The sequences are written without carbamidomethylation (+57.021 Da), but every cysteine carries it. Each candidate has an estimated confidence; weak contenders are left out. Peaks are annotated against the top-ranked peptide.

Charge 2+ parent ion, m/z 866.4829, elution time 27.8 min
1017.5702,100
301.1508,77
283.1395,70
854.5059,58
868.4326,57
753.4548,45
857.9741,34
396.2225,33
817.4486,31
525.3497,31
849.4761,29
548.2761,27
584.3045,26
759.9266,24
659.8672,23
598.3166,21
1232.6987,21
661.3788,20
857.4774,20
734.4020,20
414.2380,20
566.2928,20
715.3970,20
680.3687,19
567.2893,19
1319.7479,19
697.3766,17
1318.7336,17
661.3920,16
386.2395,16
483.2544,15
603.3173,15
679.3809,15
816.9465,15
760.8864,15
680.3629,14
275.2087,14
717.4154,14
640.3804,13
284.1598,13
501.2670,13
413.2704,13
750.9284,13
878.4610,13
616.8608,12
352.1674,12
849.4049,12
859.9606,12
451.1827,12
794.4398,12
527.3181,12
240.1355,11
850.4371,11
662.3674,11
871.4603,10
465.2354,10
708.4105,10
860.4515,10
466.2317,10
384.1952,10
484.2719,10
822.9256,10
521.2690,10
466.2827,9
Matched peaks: y2 (275.2087); y4 (525.3497); y5 (640.3804); y6 (753.4548); y7 (854.5059); y8 (1017.5702); y11 (1318.7336); y11^2 (659.8672); y13^2 (759.9266); y14^2 (816.9465); b3 (301.1508); b4 (414.2380); b5 (501.2670); b7 (715.3970); b8 (878.4610); y13-H2O^2 (750.9284); b3-H2O (283.1395); b4-H2O (396.2225); b5-H2O (483.2544); b6-H2O (584.3045); b7-H2O (697.3766); b8-H2O (860.4515); a4 (386.2395); parent-H2O^2 (857.4774); parent-NH3^2 (857.9741); int STIY (465.2354); y11 13C (1319.7479)
Peptide call: VNSISTIYTLDIHKK
Confidence: confident
Monoisotopic mass: 1730.9567 Da; Share of listed intensity explained: 56%

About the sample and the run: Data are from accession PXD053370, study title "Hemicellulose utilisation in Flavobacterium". Sample species: Flavobacterium sp. F52. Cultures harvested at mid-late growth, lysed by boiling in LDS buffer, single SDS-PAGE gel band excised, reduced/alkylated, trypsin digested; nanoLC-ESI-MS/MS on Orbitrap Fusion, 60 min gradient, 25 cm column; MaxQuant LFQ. The sample: strain: DSM2064 (UW101); material: whole cells; medium: minimal A medium with xyloglucan. Protein digestion was performed with trypsin. Spectra were acquired on Orbitrap Fusion.